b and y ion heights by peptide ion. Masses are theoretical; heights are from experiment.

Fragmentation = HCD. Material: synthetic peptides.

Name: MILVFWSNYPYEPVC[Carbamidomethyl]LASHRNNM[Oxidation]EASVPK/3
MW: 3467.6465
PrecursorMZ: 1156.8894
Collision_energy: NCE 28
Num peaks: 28
147.113 6 y(1)
244.166 37 y(2)
245.132 77 b(2)
358.216 100 b(3)
430.266 7 y(4)
457.284 25 b(4)
501.303 11 y(5)
604.353 12 b(5)
790.432 10 b(6)
865.409 9 y(15)^2
877.464 9 b(7)
963.470 30 y(17)^2
1005.467 13 y(9)
1027.991 16 y(18)^2
1109.523 13 y(19)^2
1154.550 11 b(19)^2
1154.570 11 b(9)
1158.049 90 y(20)^2
1239.581 25 y(21)^2
1296.602 26 y(22)^2
1340.118 41 y(23)^2
1346.644 7 b(22)^2
1385.659 15 y(12)
1433.158 33 y(24)^2
1506.692 34 y(25)^2
1556.226 7 y(26)^2
1612.768 8 y(27)^2
1661.778 7 b(28)^2

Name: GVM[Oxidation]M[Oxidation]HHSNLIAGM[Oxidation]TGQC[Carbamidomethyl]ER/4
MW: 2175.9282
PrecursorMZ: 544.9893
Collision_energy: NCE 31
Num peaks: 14
157.097 25 b(2)
175.119 31 y(1)
304.162 16 y(2)
463.684 21 b(8)^2
464.192 53 y(3)
520.226 100 b(9)^2
576.768 43 b(10)^2
592.251 46 y(4)
612.287 33 b(11)^2
640.797 83 b(12)^2
649.272 57 y(5)
714.315 9 b(13)^2
725.286 10 b(6)
750.320 30 y(6)

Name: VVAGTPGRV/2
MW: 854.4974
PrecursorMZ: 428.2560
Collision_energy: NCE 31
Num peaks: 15
199.144 23 b(2)
214.634 2 y(4)^2
265.158 1 y(5)^2
270.181 2 b(3)
327.203 1 b(4)
329.188 4 y(7)^2
331.209 1 y(3)
369.716 1 b(8)^2
378.722 1 y(8)^2
428.262 22 y(4)
529.309 3 y(5)
586.331 21 y(6)
657.368 100 y(7)
738.426 1 b(8)
756.436 8 y(8)

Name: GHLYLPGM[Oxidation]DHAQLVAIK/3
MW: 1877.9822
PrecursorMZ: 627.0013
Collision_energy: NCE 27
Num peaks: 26
147.113 27 y(1)
195.088 74 b(2)
260.197 10 y(2)
308.172 44 b(3)
331.234 8 y(3)
341.190 2 b(6)^2
440.274 3 y(8)^2
471.235 13 b(4)
543.386 1 y(5)
569.261 2 b(10)^2
584.319 17 b(5)
599.816 3 y(11)^2
604.779 2 b(11)^2
648.342 100 y(12)^2
668.809 5 b(12)^2
671.445 3 y(6)
704.884 21 y(13)^2
725.351 15 b(13)^2
742.482 6 y(7)
774.885 9 b(14)^2
786.416 31 y(14)^2
810.404 18 b(15)^2
842.958 33 y(15)^2
866.946 3 b(16)^2
879.541 2 y(8)
1295.678 7 y(12)

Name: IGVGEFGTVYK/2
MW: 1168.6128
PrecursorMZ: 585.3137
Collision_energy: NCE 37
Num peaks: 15
147.113 31 y(1)
171.113 85 b(2)
270.181 7 b(3)
310.176 87 y(2)
327.203 3 b(4)
357.695 1 y(6)^2
409.245 33 y(3)
456.245 1 b(5)
510.292 18 y(4)
567.314 48 y(5)
714.382 62 y(6)
843.425 17 y(7)
900.446 100 y(8)
999.515 14 y(9)
1056.536 55 y(10)

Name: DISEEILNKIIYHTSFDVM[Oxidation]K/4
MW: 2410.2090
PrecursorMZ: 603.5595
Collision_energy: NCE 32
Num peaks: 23
147.113 52 y(1)
229.118 61 b(2)
294.148 17 y(2)
393.217 31 y(3)
490.729 15 y(8)^2
508.244 9 y(4)
613.334 15 y(15)^3
628.803 13 y(10)^2
656.348 15 y(16)^3
685.345 16 y(11)^2
699.363 21 y(17)^3
716.390 14 b(12)^2
728.373 100 y(18)^3
742.344 30 y(6)
749.392 17 y(12)^2
806.414 31 y(13)^2
843.392 42 y(7)
862.956 43 y(14)^2
919.498 16 y(15)^2
980.451 24 y(8)
984.019 24 y(16)^2
1143.514 17 y(9)
1256.598 15 y(10)

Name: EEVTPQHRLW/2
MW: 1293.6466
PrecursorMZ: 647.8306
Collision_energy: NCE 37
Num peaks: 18
205.097 5 y(1)
259.092 54 b(2)
318.181 2 y(2)
358.161 7 b(3)
370.204 1 y(5)^2
418.730 21 y(6)^2
459.209 2 b(4)
469.254 6 y(7)^2
474.282 12 y(3)
489.244 1 b(8)^2
545.786 1 b(9)^2
611.341 27 y(4)
739.400 16 y(5)
836.453 100 y(6)
937.500 23 y(7)
977.480 1 b(8)
1036.569 12 y(8)
1165.611 1 y(9)

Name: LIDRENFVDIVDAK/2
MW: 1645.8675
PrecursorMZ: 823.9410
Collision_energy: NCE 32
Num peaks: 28
147.113 29 y(1)
218.150 68 y(2)
227.175 7 b(2)
333.177 38 y(3)
432.245 16 y(4)
444.732 6 b(7)^2
494.267 2 b(8)^2
498.303 3 b(4)
545.329 17 y(5)
551.780 30 b(9)^2
608.322 2 b(10)^2
627.346 3 b(5)
653.344 8 y(11)^2
660.356 9 y(6)
710.857 2 y(12)^2
741.389 6 b(6)
759.425 2 y(7)
767.399 1 y(13)^2
888.457 12 b(7)
906.493 2 y(8)
987.526 17 b(8)
1020.536 2 y(9)
1102.553 100 b(9)
1149.579 1 y(10)
1215.637 26 b(10)
1314.705 16 b(11)
1429.732 52 b(12)
1500.769 12 b(13)

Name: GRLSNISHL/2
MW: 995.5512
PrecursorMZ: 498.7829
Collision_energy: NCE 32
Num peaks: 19
132.102 3 y(1)
214.130 3 b(2)
264.648 1 b(5)^2
269.161 44 y(2)
321.190 1 b(6)^2
327.214 1 b(3)
356.193 14 y(3)
364.706 4 b(7)^2
392.222 1 y(7)^2
414.246 1 b(4)
433.236 21 b(8)^2
469.277 2 y(4)
528.289 25 b(5)
583.320 1 y(5)
641.373 26 b(6)
670.352 4 y(6)
728.405 100 b(7)
783.436 3 y(7)
865.464 5 b(8)

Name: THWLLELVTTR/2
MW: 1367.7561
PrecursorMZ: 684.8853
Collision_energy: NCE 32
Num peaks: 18
175.119 5 y(1)
239.114 93 b(2)
276.167 2 y(2)
377.214 6 y(3)
425.193 39 b(3)
476.283 6 y(4)
538.277 9 b(4)
565.832 1 y(9)^2
589.367 11 y(5)
634.362 14 y(10)^2
651.361 3 b(5)
718.409 20 y(6)
780.404 3 b(6)
831.493 36 y(7)
893.488 2 b(7)
944.578 50 y(8)
992.556 1 b(8)
1130.657 100 y(9)